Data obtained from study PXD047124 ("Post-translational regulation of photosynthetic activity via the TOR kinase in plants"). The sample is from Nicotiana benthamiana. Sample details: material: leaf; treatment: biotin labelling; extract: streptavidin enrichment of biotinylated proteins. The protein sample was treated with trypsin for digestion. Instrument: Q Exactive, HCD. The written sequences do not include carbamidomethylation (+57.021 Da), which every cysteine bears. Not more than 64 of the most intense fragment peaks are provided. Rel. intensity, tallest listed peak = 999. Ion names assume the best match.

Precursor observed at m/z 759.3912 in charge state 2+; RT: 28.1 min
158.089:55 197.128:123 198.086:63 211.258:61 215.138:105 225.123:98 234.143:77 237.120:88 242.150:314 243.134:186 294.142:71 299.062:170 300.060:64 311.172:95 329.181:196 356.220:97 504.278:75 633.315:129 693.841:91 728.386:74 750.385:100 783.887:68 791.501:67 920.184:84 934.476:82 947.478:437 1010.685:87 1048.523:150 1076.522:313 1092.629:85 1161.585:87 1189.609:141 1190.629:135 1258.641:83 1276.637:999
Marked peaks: y4+ at 504.278; y5+ at 633.315; y8+ at 947.478; y9+ at 1076.522; y10+ at 1189.609; y11+ at 1276.637; b2+ at 242.150; b3+ at 329.181; y6-H2O+ at 728.386; y12-H2O++ at 693.841; b2-NH3+ at 225.123; b3-H2O+ at 311.172; prec-H2O++ at 750.385; internal LE-CO at 215.138; internal LE at 243.134
First choice: IQSLESNIEETVR - 99%
Formula: C63H108N18O25
Error: -3.6 ppm
Explained intensity: 65%
Cleavages seen: 6 of 12
Observed mass: 1516.768 Da
Order not fixed by the main ion series: I1-Q2, S6-I8, E10-R13